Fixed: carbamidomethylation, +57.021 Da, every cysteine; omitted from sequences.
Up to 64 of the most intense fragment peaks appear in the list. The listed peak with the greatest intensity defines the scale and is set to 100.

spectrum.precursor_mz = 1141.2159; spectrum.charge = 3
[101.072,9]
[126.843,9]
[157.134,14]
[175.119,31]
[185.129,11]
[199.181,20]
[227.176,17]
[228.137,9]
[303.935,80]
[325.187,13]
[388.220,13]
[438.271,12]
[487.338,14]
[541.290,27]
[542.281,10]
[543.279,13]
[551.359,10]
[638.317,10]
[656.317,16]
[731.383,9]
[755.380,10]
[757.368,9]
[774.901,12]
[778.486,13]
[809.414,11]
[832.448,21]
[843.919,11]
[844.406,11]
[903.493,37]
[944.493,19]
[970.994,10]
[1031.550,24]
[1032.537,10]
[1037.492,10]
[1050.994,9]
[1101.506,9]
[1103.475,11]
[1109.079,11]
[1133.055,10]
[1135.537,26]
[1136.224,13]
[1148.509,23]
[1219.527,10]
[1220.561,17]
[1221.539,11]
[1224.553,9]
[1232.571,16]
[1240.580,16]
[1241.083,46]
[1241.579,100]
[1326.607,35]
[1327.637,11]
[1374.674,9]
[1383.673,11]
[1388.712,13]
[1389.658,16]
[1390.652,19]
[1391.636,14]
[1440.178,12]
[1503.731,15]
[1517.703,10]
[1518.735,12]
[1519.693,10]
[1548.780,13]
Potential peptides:
1. ALETQMEEMKTQLEELEDELQATEDAKLR (confidence 90%)
Modified residues: none
Formula: C142H237N37O56S2
Precursor error: -0.5 ppm
Explained intensity: 23%
Backbone bonds with an ion: 9 of 28
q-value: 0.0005
Organism: Mus musculus
Measured neutral mass: 3420.626 Da
Assignments: immonium Q (101.07), a2 (157.13), y1 (175.12), b2 (185.13), y4 (487.34), b5 (543.28), b6-H2O (656.32), y7 (832.45), y8 (903.49), y9 (1031.55), p-NH3^3 (1135.54), y23^2 (1374.67), y12 (1388.71), y24^2 (1440.18)
Probably mixed in: LNLPINIIGLAPLCENM(+15.99)PSGK (2+), giving b2 (228.14), y4 (388.22), b4 (438.27), b5 (551.36), b7 (778.49), y10 (1148.51), y13 (1389.66)

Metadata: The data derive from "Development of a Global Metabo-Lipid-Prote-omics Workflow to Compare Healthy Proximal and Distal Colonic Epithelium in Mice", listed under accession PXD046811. The specimen is from Mus musculus. Conditions of this sample: genotype: wild type; health: healthy. For digestion, trypsin was used. How were the spectra acquired? On Q Exactive HF-X, using HCD.